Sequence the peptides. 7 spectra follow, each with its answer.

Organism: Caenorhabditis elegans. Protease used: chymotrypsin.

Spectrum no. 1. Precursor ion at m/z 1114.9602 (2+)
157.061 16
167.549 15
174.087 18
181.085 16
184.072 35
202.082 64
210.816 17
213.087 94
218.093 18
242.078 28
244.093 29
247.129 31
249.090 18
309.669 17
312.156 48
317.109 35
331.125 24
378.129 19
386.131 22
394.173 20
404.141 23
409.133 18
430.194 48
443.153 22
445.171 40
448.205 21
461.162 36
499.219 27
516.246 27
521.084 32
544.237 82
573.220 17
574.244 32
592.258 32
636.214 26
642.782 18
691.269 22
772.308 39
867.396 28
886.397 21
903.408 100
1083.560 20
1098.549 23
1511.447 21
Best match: NSENVM[Oxidation]TEEEFPDVGSGGSDL
How sure: fairly confident
Modified residues: oxidation on M6; Formula: C90H137N23O41S; Theoretical neutral mass: 2227.9063 Da; Precursor error: -0.2 ppm; Intensity explained: 59%; Source protein: NADH-ubiquinone oxidoreductase 75 kDa subunit, mitochondrial (nuo-5, Q9N4Y8); Protein's organism: Caenorhabditis elegans
Peak annotations:
157.061 16 unassigned
167.549 15 unassigned
174.087 18 a2
181.085 16 unassigned
184.072 35 b2-H2O
202.082 64 b2
210.816 17 unassigned
213.087 94 int(PD)
218.093 18 unassigned
242.078 28 unassigned
244.093 29 int(EN)
247.129 31 y2
249.090 18 int(M[Oxidation]T)
309.669 17 unassigned
312.156 48 int(PDV)
317.109 35 int(GGSD)
331.125 24 b3
378.129 19 unassigned
386.131 22 unassigned
394.173 20 unassigned
404.141 23 unassigned
409.133 18 unassigned
430.194 48 y5-H2O
443.153 22 unassigned
445.171 40 b4
448.205 21 y5
461.162 36 unassigned
499.219 27 unassigned
516.246 27 a5
521.084 32 unassigned
544.237 82 b5
573.220 17 unassigned
574.244 32 y7-H2O
592.258 32 y7
636.214 26 unassigned
642.782 18 unassigned
691.269 22 b6
772.308 39 unassigned
867.396 28 unassigned
886.397 21 unassigned
903.408 100 y10
1083.560 20 unassigned
1098.549 23 unassigned
1511.447 21 unassigned

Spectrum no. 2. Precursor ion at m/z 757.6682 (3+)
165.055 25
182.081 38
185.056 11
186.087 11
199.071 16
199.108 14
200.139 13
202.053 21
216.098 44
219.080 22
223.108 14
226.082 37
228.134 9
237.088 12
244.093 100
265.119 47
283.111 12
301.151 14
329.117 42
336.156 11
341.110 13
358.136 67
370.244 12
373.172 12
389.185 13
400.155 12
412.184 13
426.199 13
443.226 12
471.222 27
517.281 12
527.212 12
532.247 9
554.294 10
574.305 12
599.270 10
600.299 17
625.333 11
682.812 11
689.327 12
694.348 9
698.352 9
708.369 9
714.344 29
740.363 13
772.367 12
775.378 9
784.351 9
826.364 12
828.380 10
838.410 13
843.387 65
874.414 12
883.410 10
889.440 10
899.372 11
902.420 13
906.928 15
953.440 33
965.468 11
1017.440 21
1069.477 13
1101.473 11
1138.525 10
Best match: NENIKDEPEGQDGM[Oxidation]KGIAM[Oxidation]Y
How sure: confident
Modified residues: oxidation on M14 and oxidation on M19; Formula: C93H147N25O37S2; Theoretical neutral mass: 2269.9831 Da; Precursor error: -0.2 ppm; Intensity explained: 66%; Source protein: WD_REPEATS_REGION domain-containing protein (pwp-1, Q9NAQ2); Protein's organism: Caenorhabditis elegans
Peak annotations:
165.055 25 unassigned
182.081 38 y1
185.056 11 unassigned
186.087 11 int(GQ)
199.071 16 unassigned
199.108 14 unassigned
200.139 13 int(NI-CO)
202.053 21 unassigned
216.098 44 a2
219.080 22 int(AM[Oxidation])
223.108 14 unassigned
226.082 37 b2-H2O
228.134 9 int(NI)
237.088 12 unassigned
244.093 100 b2
265.119 47 y2-CH4SO
283.111 12 unassigned
301.151 14 unassigned
329.117 42 y2
336.156 11 y3-CH4SO
341.110 13 b3-NH3
358.136 67 b3
370.244 12 int(KGIA)
373.172 12 int(KDE)
389.185 13 int(GIAM[Oxidation])
400.155 12 y3
412.184 13 int(PEGQ)
426.199 13 unassigned
443.226 12 a4
471.222 27 b4
517.281 12 unassigned
527.212 12 int(PEGQD)
532.247 9 unassigned
554.294 10 unassigned
574.305 12 unassigned
599.270 10 unassigned
600.299 17 unassigned
625.333 11 unassigned
682.812 11 unassigned
689.327 12 unassigned
694.348 9 unassigned
698.352 9 y6
708.369 9 unassigned
714.344 29 b6
740.363 13 unassigned
772.367 12 unassigned
775.378 9 unassigned
784.351 9 unassigned
826.364 12 b7-NH3
828.380 10 unassigned
838.410 13 y8-CH4SO
843.387 65 b7
874.414 12 unassigned
883.410 10 unassigned
889.440 10 unassigned
899.372 11 unassigned
902.420 13 y8
906.928 15 unassigned
953.440 33 y9-CH4SO
965.468 11 unassigned
1017.440 21 y9
1069.477 13 b9
1101.473 11 unassigned
1138.525 10 y11-CH4SO

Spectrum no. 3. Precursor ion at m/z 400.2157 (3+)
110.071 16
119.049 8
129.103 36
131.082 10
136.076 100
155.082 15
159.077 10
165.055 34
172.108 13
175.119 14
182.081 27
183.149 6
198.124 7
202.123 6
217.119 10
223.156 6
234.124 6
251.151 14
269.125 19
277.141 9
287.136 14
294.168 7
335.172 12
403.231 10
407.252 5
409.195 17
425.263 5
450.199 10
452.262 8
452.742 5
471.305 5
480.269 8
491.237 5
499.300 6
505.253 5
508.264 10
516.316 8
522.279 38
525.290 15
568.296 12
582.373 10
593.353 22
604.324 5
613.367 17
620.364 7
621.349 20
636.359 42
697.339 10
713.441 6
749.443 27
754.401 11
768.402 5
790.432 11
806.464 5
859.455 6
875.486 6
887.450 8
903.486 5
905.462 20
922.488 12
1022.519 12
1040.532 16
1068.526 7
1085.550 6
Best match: LHRDVKPGNY
How sure: confident
Modified residues: none; Formula: C53H83N17O15; Theoretical neutral mass: 1197.6255 Da; Precursor error: -0.2 ppm; Intensity explained: 42%
Peak annotations:
110.071 16 imm. H
119.049 8 unassigned
129.103 36 unassigned
131.082 10 unassigned
136.076 100 imm. Y
155.082 15 unassigned
159.077 10 unassigned
165.055 34 unassigned
172.108 13 unassigned
175.119 14 unassigned
182.081 27 y1
183.149 6 unassigned
198.124 7 unassigned
202.123 6 unassigned
217.119 10 unassigned
223.156 6 a2
234.124 6 unassigned
251.151 14 b2
269.125 19 int(PGN)
277.141 9 unassigned
287.136 14 unassigned
294.168 7 unassigned
335.172 12 unassigned
403.231 10 unassigned
407.252 5 b3
409.195 17 int(HRD)
425.263 5 unassigned
450.199 10 y4
452.262 8 b8^2
452.742 5 unassigned
471.305 5 unassigned
480.269 8 unassigned
491.237 5 unassigned
499.300 6 int(RDVK)
505.253 5 b4-NH3
508.264 10 int(HRDV)
516.316 8 unassigned
522.279 38 b4
525.290 15 unassigned
568.296 12 unassigned
582.373 10 unassigned
593.353 22 a5
604.324 5 b5-NH3
613.367 17 unassigned
620.364 7 unassigned
621.349 20 b5
636.359 42 unassigned
697.339 10 unassigned
713.441 6 unassigned
749.443 27 b6
754.401 11 unassigned
768.402 5 unassigned
790.432 11 unassigned
806.464 5 unassigned
859.455 6 unassigned
875.486 6 unassigned
887.450 8 unassigned
903.486 5 unassigned
905.462 20 unassigned
922.488 12 unassigned
1022.519 12 unassigned
1040.532 16 unassigned
1068.526 7 y9-NH3
1085.550 6 y9

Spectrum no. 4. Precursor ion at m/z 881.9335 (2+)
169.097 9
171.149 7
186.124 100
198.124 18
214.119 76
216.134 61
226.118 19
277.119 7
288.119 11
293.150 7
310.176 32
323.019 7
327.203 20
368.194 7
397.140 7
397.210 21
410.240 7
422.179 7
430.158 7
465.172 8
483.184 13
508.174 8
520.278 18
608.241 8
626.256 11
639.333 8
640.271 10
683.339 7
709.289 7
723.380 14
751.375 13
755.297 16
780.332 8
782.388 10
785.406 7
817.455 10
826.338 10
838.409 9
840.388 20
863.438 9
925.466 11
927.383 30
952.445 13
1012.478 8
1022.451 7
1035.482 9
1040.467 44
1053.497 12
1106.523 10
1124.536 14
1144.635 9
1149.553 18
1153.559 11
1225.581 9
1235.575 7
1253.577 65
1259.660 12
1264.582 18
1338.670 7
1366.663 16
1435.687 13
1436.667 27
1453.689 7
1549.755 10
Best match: NVITADHSNTAEISKY
How sure: confident
Modified residues: none; Formula: C75H119N21O28; Theoretical neutral mass: 1761.8533 Da; Precursor error: -0.5 ppm; Intensity explained: 65%; Source protein: Succinate-semialdehyde dehydrogenase, mitochondrial (alh-7, O02266); Protein's organism: Caenorhabditis elegans
Peak annotations:
169.097 9 unassigned
171.149 7 unassigned
186.124 100 a2
198.124 18 int(SK-H2O)
214.119 76 b2
216.134 61 int(SK)
226.118 19 unassigned
277.119 7 unassigned
288.119 11 int(TAD)
293.150 7 y2-NH3
310.176 32 y2
323.019 7 unassigned
327.203 20 b3
368.194 7 unassigned
397.140 7 unassigned
397.210 21 y3
410.240 7 b4-H2O
422.179 7 unassigned
430.158 7 unassigned
465.172 8 unassigned
483.184 13 unassigned
508.174 8 unassigned
520.278 18 unassigned
608.241 8 unassigned
626.256 11 unassigned
639.333 8 y5
640.271 10 unassigned
683.339 7 unassigned
709.289 7 unassigned
723.380 14 a7
751.375 13 b7
755.297 16 unassigned
780.332 8 unassigned
782.388 10 b15-H2O^2
785.406 7 unassigned
817.455 10 unassigned
826.338 10 unassigned
838.409 9 b8
840.388 20 unassigned
863.438 9 unassigned
925.466 11 y8
927.383 30 unassigned
952.445 13 b9
1012.478 8 unassigned
1022.451 7 unassigned
1035.482 9 b10-H2O
1040.467 44 unassigned
1053.497 12 b10
1106.523 10 b11-H2O
1124.536 14 b11
1144.635 9 unassigned
1149.553 18 y10
1153.559 11 unassigned
1225.581 9 a12
1235.575 7 b12-H2O
1253.577 65 b12
1259.660 12 unassigned
1264.582 18 y11
1338.670 7 a13
1366.663 16 b13
1435.687 13 b14-H2O
1436.667 27 y13
1453.689 7 b14
1549.755 10 y14

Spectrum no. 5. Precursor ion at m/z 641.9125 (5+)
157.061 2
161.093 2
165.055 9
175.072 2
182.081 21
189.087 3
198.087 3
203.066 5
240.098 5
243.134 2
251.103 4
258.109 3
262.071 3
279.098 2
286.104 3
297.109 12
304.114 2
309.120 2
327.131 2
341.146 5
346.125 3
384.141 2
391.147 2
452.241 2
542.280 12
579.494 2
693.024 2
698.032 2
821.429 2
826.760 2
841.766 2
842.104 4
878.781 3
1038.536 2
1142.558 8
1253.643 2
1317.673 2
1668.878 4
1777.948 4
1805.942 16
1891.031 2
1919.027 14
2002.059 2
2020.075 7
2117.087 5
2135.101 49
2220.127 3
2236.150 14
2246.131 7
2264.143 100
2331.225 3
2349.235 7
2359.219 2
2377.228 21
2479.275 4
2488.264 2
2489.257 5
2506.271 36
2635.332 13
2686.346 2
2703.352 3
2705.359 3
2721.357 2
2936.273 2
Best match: RGRGDQTEIEKRIEHITDEIEQSTSDY
How sure: confident
Modified residues: none; Formula: C132H213N41O52; Theoretical neutral mass: 3204.5283 Da; Precursor error: -0.7 ppm; Intensity explained: 83%
Peak annotations:
157.061 2 unassigned
161.093 2 int(ST-CO)
165.055 9 unassigned
175.072 2 int(SD-CO)
182.081 21 y1
189.087 3 int(ST)
198.087 3 unassigned
203.066 5 int(SD)
240.098 5 int(EQ-H2O)
243.134 2 int(EI)
251.103 4 unassigned
258.109 3 int(EQ)
262.071 3 unassigned
279.098 2 y2-H2O
286.104 3 int(TSD-H2O)
297.109 12 y2
304.114 2 int(TSD)
309.120 2 unassigned
327.131 2 unassigned
341.146 5 unassigned
346.125 3 int(TDE)
384.141 2 y3
391.147 2 int(STSD)
452.241 2 unassigned
542.280 12 b5
579.494 2 unassigned
693.024 2 unassigned
698.032 2 unassigned
821.429 2 unassigned
826.760 2 unassigned
841.766 2 unassigned
842.104 4 unassigned
878.781 3 b22^3
1038.536 2 unassigned
1142.558 8 b10
1253.643 2 b21^2
1317.673 2 b22^2
1668.878 4 b14
1777.948 4 a15
1805.942 16 b15
1891.031 2 a16
1919.027 14 b16
2002.059 2 b17-H2O
2020.075 7 b17
2117.087 5 b18-H2O
2135.101 49 b18
2220.127 3 unassigned
2236.150 14 a19
2246.131 7 b19-H2O
2264.143 100 b19
2331.225 3 unassigned
2349.235 7 a20
2359.219 2 b20-H2O
2377.228 21 b20
2479.275 4 unassigned
2488.264 2 b21-H2O
2489.257 5 b21-NH3
2506.271 36 b21
2635.332 13 unassigned
2686.346 2 unassigned
2703.352 3 b23-H2O
2705.359 3 unassigned
2721.357 2 b23
2936.273 2 unassigned

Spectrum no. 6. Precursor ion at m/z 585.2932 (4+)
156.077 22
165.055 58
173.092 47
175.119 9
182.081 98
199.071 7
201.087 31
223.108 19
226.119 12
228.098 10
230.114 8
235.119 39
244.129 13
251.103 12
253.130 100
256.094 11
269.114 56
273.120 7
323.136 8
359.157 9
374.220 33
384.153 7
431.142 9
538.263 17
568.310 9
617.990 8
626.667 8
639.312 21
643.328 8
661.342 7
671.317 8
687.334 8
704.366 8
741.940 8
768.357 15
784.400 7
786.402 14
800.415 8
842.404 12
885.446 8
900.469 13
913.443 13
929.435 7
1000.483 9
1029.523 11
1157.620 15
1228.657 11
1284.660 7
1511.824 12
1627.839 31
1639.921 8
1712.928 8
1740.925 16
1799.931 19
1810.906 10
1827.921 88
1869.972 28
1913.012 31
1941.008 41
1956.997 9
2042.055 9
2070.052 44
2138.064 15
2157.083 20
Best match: AEDDKKVKDKAEARNELESY
How sure: confident
Modified residues: none; Formula: C98H160N28O38; Theoretical neutral mass: 2337.1448 Da; Precursor error: -0.5 ppm; Intensity explained: 48%; Source protein: Heat shock 70 kDa protein C (hsp-3, P27420); Protein's organism: Caenorhabditis elegans
Peak annotations:
156.077 22 unassigned
165.055 58 unassigned
173.092 47 a2
175.119 9 unassigned
182.081 98 y1
199.071 7 unassigned
201.087 31 b2
223.108 19 unassigned
226.119 12 unassigned
228.098 10 unassigned
230.114 8 unassigned
235.119 39 unassigned
244.129 13 int(DK)
251.103 12 y2-H2O
253.130 100 unassigned
256.094 11 unassigned
269.114 56 y2
273.120 7 unassigned
323.136 8 unassigned
359.157 9 int(DDK)
374.220 33 unassigned
384.153 7 unassigned
431.142 9 b4
538.263 17 unassigned
568.310 9 unassigned
617.990 8 unassigned
626.667 8 unassigned
639.312 21 unassigned
643.328 8 unassigned
661.342 7 unassigned
671.317 8 unassigned
687.334 8 b6
704.366 8 unassigned
741.940 8 unassigned
768.357 15 unassigned
784.400 7 unassigned
786.402 14 b7
800.415 8 unassigned
842.404 12 unassigned
885.446 8 unassigned
900.469 13 unassigned
913.443 13 unassigned
929.435 7 unassigned
1000.483 9 unassigned
1029.523 11 b9
1157.620 15 b10
1228.657 11 b11
1284.660 7 unassigned
1511.824 12 unassigned
1627.839 31 unassigned
1639.921 8 unassigned
1712.928 8 unassigned
1740.925 16 unassigned
1799.931 19 a16
1810.906 10 b16-NH3
1827.921 88 b16
1869.972 28 unassigned
1913.012 31 a17
1941.008 41 b17
1956.997 9 unassigned
2042.055 9 a18
2070.052 44 b18
2138.064 15 y18
2157.083 20 b19

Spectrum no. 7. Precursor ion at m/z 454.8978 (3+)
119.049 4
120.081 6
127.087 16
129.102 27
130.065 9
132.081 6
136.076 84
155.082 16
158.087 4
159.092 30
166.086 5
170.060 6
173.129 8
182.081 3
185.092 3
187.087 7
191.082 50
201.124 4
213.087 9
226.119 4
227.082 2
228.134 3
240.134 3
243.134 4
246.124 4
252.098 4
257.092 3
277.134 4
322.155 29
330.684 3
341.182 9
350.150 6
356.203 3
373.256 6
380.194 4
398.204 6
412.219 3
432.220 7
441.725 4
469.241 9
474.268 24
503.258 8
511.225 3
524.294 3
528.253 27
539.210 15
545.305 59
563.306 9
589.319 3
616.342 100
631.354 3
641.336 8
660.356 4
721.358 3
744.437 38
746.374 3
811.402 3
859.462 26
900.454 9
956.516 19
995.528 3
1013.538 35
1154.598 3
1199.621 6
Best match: YWGPDKAAGREL
How sure: confident
Modified residues: none; Formula: C62H91N17O18; Theoretical neutral mass: 1361.6728 Da; Precursor error: -0.9 ppm; Intensity explained: 64%; Source protein: Cytochrome c oxidase subunit 4 (cox-4, Q9U329); Protein's organism: Caenorhabditis elegans
Peak annotations:
119.049 4 unassigned
120.081 6 unassigned
127.087 16 int(GP-CO)
129.102 27 unassigned
130.065 9 unassigned
132.081 6 unassigned
136.076 84 imm. Y
155.082 16 int(GP)
158.087 4 unassigned
159.092 30 imm. W
166.086 5 unassigned
170.060 6 unassigned
173.129 8 unassigned
182.081 3 unassigned
185.092 3 int(PD-CO)
187.087 7 unassigned
191.082 50 unassigned
201.124 4 unassigned
213.087 9 int(PD)
226.119 4 unassigned
227.082 2 unassigned
228.134 3 unassigned
240.134 3 unassigned
243.134 4 y2-H2O
246.124 4 unassigned
252.098 4 unassigned
257.092 3 unassigned
277.134 4 unassigned
322.155 29 a2
330.684 3 unassigned
341.182 9 int(PDK)
350.150 6 b2
356.203 3 int(AAGR)
373.256 6 unassigned
380.194 4 unassigned
398.204 6 int(GPDK)
412.219 3 int(PDKA)
432.220 7 unassigned
441.725 4 unassigned
469.241 9 unassigned
474.268 24 y4
503.258 8 unassigned
511.225 3 unassigned
524.294 3 unassigned
528.253 27 unassigned
539.210 15 unassigned
545.305 59 y5
563.306 9 unassigned
589.319 3 unassigned
616.342 100 y6
631.354 3 unassigned
641.336 8 unassigned
660.356 4 unassigned
721.358 3 unassigned
744.437 38 y7
746.374 3 unassigned
811.402 3 unassigned
859.462 26 y8
900.454 9 unassigned
956.516 19 y9
995.528 3 y10-H2O
1013.538 35 y10
1154.598 3 unassigned
1199.621 6 y11